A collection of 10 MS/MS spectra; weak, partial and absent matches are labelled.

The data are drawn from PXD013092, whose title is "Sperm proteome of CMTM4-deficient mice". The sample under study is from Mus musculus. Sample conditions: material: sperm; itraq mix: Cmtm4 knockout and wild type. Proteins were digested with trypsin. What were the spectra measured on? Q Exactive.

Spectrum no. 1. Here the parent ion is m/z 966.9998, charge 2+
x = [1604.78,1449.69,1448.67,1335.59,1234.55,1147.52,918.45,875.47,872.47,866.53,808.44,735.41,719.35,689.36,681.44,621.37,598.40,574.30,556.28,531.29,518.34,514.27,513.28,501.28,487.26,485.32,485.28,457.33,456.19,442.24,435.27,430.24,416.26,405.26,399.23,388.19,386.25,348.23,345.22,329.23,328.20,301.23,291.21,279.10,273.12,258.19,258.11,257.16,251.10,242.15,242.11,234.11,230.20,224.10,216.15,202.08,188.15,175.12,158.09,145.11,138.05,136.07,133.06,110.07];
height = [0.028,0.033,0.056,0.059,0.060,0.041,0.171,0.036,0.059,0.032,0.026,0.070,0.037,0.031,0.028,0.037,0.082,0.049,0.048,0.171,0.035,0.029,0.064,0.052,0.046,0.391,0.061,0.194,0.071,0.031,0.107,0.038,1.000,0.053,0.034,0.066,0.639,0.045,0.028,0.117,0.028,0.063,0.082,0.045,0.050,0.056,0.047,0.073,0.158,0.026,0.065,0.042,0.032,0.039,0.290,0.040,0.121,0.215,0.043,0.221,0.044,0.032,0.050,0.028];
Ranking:
- (itraq4)-AIGVLTSGGDAQGMN(deam)AAVR: very high
Calculated mass: 1931.9857 Da; Matched intensity: 71%
Fragment assignments: y4 (416.26), b3 (386.25), b4 (485.32), b1 (216.15), cleaved tag (145.11), y1 (175.12), a4 (457.33), y9 (918.45), y5 (531.29), a1 (188.15), b2 (329.23), b5 (598.40), y2-NH3 (257.16), a2 (301.23), y13 (1234.55), y14 (1335.59), y15 (1448.67), N(deam)AA internal (258.11), y1-NH3 (158.09), y12 (1147.52), SGG internal (202.08), y7 (719.35), y4-NH3 (399.23), y5-NH3 (514.27), b6-H2O (681.44), y3-NH3 (328.20), y3 (345.22), y17 (1604.78), AAV internal (242.15)

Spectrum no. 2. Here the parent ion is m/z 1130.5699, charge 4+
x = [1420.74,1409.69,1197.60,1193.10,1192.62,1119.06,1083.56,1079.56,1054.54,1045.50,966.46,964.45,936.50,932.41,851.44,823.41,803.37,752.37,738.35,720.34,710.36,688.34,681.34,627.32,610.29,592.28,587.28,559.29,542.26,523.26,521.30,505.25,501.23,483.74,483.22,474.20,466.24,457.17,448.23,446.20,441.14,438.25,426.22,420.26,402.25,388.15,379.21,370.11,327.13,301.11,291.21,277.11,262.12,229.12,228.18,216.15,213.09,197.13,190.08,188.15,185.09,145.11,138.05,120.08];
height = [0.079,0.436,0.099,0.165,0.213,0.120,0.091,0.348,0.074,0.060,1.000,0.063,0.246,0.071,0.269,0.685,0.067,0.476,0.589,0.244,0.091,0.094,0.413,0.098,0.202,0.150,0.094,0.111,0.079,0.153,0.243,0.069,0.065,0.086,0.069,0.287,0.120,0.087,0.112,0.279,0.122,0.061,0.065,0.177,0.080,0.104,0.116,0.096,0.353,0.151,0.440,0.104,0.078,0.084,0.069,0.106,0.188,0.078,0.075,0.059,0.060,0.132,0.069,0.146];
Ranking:
- (itraq4)-AYSGSQIDILIDQGK(itraq4)DDEFLSN(deam)GQLLPDNFIAAC(cam)TEK(itraq4): moderate
- (itraq4)-AYSGSQIDILIDQGK(itraq4)DDEFLSNGQLLPDNFIAAC(cam)TEK(itraq4) at M+1: very low
Fragment assignments, assuming the first: b8 (966.46), y6 (823.41), b6 (738.35), y5 (752.37), y1 (291.21), y11 (1409.69), y4 (681.34), PDN internal (327.13), b9 (1079.56), PDNF internal (474.20), b7 (851.44), y7 (936.50), b6-H2O (720.34), y3 (521.30), b5 (610.29), PD internal (213.09), y2 (420.26), b4 (523.26), DQG internal (301.11), b5-H2O (592.28), immonium F (120.08), cleaved tag (145.11), b18++ (1119.06), b3 (466.24), b2 (379.21), b3-H2O (448.23), b1 (216.15), SN(deam)GQ internal (388.15), y9 (1197.60), PDNFI internal (587.28), y8 (1083.56), a6 (710.36), ID internal (229.12), y2-H2O (402.25), b12 (1420.74), NF internal (262.12), b17++ (1054.54), b4-H2O (505.25), a3 (438.25), PD-CO internal (185.09), a1 (188.15)

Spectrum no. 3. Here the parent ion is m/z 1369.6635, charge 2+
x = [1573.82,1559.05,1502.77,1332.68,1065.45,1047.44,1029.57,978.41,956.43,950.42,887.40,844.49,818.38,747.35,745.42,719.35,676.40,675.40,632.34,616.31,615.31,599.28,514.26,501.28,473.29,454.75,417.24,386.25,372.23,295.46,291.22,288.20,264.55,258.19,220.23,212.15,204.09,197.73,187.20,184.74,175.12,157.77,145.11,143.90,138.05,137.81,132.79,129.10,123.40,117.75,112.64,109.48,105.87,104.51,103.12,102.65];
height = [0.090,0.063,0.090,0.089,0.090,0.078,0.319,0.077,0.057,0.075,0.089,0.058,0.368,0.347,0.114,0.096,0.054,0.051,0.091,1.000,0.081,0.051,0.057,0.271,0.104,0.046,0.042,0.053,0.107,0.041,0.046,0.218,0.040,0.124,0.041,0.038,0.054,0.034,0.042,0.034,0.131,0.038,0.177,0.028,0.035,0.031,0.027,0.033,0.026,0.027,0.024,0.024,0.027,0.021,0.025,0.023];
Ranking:
- (itraq4)-LNEDMAC(cam)SVAGITSDANVLTNELR at M+1: very high
Calculated mass: 2736.3180 Da; Matched intensity: 79%
Fragment assignments: b4 (616.31), b6 (818.38), b5 (747.35), y9 (1029.57), b3 (501.28), y2 (288.20), cleaved tag (145.11), y1 (175.12), b1 (258.19), y6 (745.42), b2 (372.23), a3 (473.29), a5 (719.35), y5 (632.34), y15 (1573.82), b8 (1065.45), y14 (1502.77), y12 (1332.68), y5-NH3 (615.31), b8-H2O (1047.44), b7 (978.41), a7 (950.42), y7 (844.49), y4-NH3 (514.26), b4-NH3 (599.28), y3 (417.24)

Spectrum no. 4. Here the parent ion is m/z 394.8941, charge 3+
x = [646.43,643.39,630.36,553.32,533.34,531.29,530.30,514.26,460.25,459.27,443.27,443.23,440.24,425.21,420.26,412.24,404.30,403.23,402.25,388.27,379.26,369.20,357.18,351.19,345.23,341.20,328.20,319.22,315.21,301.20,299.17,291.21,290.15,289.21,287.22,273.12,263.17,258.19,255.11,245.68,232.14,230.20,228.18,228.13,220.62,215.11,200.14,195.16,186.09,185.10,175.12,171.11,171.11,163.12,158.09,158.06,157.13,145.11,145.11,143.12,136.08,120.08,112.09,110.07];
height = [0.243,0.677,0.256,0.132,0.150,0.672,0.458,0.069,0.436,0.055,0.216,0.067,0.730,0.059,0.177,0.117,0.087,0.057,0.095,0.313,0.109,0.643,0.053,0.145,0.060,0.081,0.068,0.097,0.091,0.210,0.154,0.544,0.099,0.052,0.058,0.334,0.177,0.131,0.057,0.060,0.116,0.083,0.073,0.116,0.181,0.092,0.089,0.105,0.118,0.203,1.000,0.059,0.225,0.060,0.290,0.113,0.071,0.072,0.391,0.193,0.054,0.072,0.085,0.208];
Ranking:
- (itraq4)-SHALVAGIDR: very high
Calculated mass: 1181.6639 Da; Matched intensity: 54%
Fragment assignments: y1 (175.12), b3 (440.24), y5 (531.29), b2 (369.20), y4 (460.25), cleaved tag (145.11), y2-NH3 (273.12), y1-NH3 (158.09), y6 (630.36), immonium H (110.07), b2++ (185.10), VA-CO internal (143.12), b3++ (220.62), b2-H2O (351.19), b4 (553.32), a3 (412.24), b1 (232.14), VAG internal (228.13), y2 (290.15), immonium R-NH3 (112.09), a2 (341.20), y5-NH3 (514.26), y4-NH3 (443.23), VA internal (171.11), y3 (403.23), AGID internal (357.18)

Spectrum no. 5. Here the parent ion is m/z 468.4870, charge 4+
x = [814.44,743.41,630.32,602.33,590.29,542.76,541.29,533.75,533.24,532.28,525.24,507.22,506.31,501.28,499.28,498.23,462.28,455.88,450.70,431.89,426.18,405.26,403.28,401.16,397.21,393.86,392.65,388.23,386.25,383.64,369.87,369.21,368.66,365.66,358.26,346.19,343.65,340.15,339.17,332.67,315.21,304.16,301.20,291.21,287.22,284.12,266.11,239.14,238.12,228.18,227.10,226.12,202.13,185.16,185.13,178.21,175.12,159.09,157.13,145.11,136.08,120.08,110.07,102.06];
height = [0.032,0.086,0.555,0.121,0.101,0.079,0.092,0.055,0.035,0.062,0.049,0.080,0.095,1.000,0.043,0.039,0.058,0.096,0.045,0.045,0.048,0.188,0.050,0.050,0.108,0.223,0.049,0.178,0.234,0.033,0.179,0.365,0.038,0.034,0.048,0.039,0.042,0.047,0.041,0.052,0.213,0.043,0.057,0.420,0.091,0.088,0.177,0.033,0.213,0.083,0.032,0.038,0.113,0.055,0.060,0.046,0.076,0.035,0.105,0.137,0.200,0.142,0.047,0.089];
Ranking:
- (itraq4)-GLADELALVDADTNK(itraq4), carrying a calcium ion in place of two protons (+37.947 Da) at an undetermined site: high
Fragment assignments: b4 (501.28), b5 (630.32), y1 (291.21), b3 (386.25), b2 (315.21), y2 (405.26), y2-NH3 (388.23), cleaved tag (145.11), a5 (602.33), b1 (202.13), LA-CO internal (157.13), y3 (506.31), a2 (287.22), immonium E (102.06), b6 (743.41), LA internal (185.13), a3 (358.26), b7 (814.44)

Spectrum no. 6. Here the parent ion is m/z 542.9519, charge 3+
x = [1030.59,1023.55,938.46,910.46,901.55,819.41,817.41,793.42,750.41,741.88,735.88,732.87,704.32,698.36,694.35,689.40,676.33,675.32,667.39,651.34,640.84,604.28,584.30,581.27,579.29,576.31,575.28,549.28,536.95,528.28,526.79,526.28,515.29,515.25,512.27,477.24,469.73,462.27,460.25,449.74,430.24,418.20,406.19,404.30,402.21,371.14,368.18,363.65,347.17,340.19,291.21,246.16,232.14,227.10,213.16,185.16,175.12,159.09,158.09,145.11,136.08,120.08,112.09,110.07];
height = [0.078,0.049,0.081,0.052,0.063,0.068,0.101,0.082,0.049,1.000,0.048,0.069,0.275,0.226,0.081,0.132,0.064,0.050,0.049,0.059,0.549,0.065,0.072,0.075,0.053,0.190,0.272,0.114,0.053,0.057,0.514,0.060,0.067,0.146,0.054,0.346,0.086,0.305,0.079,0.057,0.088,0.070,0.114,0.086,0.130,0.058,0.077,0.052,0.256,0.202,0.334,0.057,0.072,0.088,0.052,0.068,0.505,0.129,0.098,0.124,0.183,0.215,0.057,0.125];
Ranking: unidentified

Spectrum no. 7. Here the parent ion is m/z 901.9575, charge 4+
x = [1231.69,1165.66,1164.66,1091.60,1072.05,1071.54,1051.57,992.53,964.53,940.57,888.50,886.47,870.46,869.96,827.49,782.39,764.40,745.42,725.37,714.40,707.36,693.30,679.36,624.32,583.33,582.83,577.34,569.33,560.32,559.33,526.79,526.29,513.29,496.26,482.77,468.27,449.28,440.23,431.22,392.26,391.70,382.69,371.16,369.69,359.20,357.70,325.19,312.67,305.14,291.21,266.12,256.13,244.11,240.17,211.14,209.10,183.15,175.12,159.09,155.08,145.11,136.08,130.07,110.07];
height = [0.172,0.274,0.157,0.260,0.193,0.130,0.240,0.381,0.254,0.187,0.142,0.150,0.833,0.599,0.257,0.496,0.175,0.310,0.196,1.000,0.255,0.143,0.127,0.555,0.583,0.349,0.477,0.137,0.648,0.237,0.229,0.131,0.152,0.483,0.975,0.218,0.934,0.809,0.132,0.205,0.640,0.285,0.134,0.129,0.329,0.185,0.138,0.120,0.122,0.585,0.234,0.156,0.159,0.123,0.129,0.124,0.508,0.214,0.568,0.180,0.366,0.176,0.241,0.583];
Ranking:
- (itraq4)-VDHQTGPIVWGEPGTN(deam)GQHAFYQLIHQGTK(itraq4): high
Calculated mass: 3603.8102 Da; Matched intensity: 68%
Fragment assignments: y5 (714.40), y3 (449.28), b7++ (440.23), y4-NH3 (560.32), b6++ (391.70), y1 (291.21), immonium H (110.07), immonium W (159.09), b4 (624.32), PI-CO internal (183.15), b6 (782.39), b3 (496.26), y4 (577.34), b8 (992.53), cleaved tag (145.11), b2 (359.20), b6-H2O++ (382.69), b9 (1091.60), y6 (827.49), b5-H2O (707.36), a8 (964.53), y4-H2O (559.33), HQ internal (266.12), a3 (468.27), y2 (392.26), b5 (725.37), y18++ 13C (1072.05), y7 (940.57), y5++ (357.70), GP internal (155.08), immonium Y (136.08), y9 (1231.69), WG internal (244.11), TGP internal (256.13), y14++ (886.47), PGTN(deam) internal (371.16), b7-H2O++ (431.22), y18++ (1071.54), PI internal (211.14), HA internal (209.10), b4++ (312.67)

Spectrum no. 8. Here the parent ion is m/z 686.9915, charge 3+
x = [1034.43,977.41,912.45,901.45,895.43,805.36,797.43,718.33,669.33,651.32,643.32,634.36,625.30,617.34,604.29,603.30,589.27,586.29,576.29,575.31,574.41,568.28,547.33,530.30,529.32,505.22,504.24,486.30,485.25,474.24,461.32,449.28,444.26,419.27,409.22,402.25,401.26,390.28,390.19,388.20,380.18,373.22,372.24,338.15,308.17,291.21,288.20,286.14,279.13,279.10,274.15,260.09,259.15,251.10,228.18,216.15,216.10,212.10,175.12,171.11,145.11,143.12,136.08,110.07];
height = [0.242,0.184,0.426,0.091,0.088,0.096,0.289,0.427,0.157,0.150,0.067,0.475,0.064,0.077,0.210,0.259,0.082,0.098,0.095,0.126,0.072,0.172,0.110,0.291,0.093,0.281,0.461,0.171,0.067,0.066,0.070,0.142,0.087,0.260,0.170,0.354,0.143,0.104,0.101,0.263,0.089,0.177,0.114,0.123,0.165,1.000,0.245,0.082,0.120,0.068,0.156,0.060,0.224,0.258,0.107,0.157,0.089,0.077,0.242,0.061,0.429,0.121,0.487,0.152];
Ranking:
- (itraq4)-NMNVN(deam)SGDGIDYSQQK(itraq4): high
- (itraq4)-NMN(deam)VNSGDGIDYSQQK(itraq4): very low
Calculated mass: 2057.9568 Da; Matched intensity: 62%
Fragment assignments, assuming the first: y1 (291.21), immonium Y (136.08), y4 (634.36), b3 (504.24), cleaved tag (145.11), b5 (718.33), y6 (912.45), y2-NH3 (402.25), y3-NH3 (530.30), y5 (797.43), y2 (419.27), b4 (603.30), YS internal (251.10), b9 (1034.43), b1 (259.15), b8 (977.41), y2-H2O (401.26), a4 (575.31), GI-CO internal (143.12), y3 (547.33), b2 (390.19), b6 (805.36), y3-H2O (529.32), SQ internal (216.10), y6-NH3 (895.43), DGI internal (286.14), y4-NH3 (617.34), DY internal (279.10), GI internal (171.11), N(deam)SG internal (260.09)

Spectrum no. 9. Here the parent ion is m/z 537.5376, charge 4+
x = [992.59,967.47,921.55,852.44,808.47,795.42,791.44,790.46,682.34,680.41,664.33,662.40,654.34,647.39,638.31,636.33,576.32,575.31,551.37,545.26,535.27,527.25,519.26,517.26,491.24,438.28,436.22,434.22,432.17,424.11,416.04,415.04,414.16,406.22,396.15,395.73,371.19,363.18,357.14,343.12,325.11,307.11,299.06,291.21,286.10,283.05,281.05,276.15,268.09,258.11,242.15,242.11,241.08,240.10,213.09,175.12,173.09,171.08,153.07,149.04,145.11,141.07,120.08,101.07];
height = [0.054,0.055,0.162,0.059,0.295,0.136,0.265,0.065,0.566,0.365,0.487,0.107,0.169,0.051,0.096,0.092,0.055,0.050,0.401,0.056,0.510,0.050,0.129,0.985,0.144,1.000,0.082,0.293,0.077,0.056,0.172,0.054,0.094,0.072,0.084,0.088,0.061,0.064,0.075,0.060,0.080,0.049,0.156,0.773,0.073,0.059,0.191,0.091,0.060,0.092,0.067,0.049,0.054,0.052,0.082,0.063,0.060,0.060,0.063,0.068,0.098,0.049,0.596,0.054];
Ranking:
- (itraq4)-MSATFIGN(deam)STAIQELFK(itraq4): high
Calculated mass: 2146.1224 Da; Matched intensity: 76%
Fragment assignments: y2 (438.28), b4-H2O (517.26), y1 (291.21), immonium F (120.08), b5 (682.34), b4 (535.27), b5-H2O (664.33), y3 (551.37), y4 (680.41), y5 (808.47), b3 (434.22), y5-NH3 (791.44), a5 (654.34), y6 (921.55), b6 (795.42), y4-H2O (662.40), cleaved tag (145.11), QE internal (258.11), b1 (276.15), y5-H2O++ (395.73), a3 (406.22), IQ internal (242.15), y5-H2O (790.46), b2 (363.18), IQE internal (371.19), AT internal (173.09), b7 (852.44), b8 (967.47), immonium Q (101.07), y7 (992.59), QE-H2O internal (240.10)

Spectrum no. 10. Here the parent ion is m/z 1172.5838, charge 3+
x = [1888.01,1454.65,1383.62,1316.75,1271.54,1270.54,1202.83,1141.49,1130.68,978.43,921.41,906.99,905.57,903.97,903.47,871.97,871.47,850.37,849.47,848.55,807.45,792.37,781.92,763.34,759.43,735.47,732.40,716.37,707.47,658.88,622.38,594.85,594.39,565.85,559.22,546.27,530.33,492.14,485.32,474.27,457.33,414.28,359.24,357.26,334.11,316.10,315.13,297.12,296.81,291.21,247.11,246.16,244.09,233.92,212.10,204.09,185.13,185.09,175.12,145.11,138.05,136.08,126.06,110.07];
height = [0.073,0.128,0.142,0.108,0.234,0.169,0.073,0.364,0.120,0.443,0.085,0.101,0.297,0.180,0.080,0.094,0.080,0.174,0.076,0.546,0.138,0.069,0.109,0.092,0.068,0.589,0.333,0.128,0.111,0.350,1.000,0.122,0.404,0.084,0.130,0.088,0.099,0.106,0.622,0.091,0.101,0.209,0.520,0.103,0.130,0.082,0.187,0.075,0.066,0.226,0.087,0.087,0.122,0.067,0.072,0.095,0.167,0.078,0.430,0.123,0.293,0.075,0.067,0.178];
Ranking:
- (itraq4)-VLGAHILGPGAGEM(ox)VNEAALALEYGASC(cam)EDIAR at M+1: high
- (itraq4)-VLGAHILGPGAGEM(ox)VN(deam)EAALALEYGASC(cam)EDIAR: very low
Calculated mass: 3513.7354 Da; Matched intensity: 80%
Fragment assignments, assuming the first: b5 (622.38), b4 (485.32), b6 (735.47), b7 (848.55), y3 (359.24), y9 (978.43), y1 (175.12), y10 (1141.49), b13++ (658.88), b14++ (732.40), b8 (905.57), y11 13C (1271.54), b3 (414.28), NEA internal (315.13), b17++ 13C (903.97), immonium H (110.07), y7 (850.37), y11 (1270.54), AL internal (185.13), y12 (1383.62), PGAGEM(ox) internal (559.22), GEM(ox) internal (334.11), y13 (1454.65), cleaved tag (145.11), NE internal (244.09), b11 (1130.68), a6 (707.47), b15++ (781.92), b13 (1316.75), SC(cam)ED internal (492.14), b2 (357.26), a4 (457.33), b10++ (530.33), y6 (763.34), y4 (474.27), M(ox)V internal (247.11), y2 (246.16), y8 (921.41), b11++ (565.85), GEM(ox)-H2O internal (316.10), b17++ (903.47), immonium Y (136.08), NEA-H2O internal (297.12), GPG internal (212.10)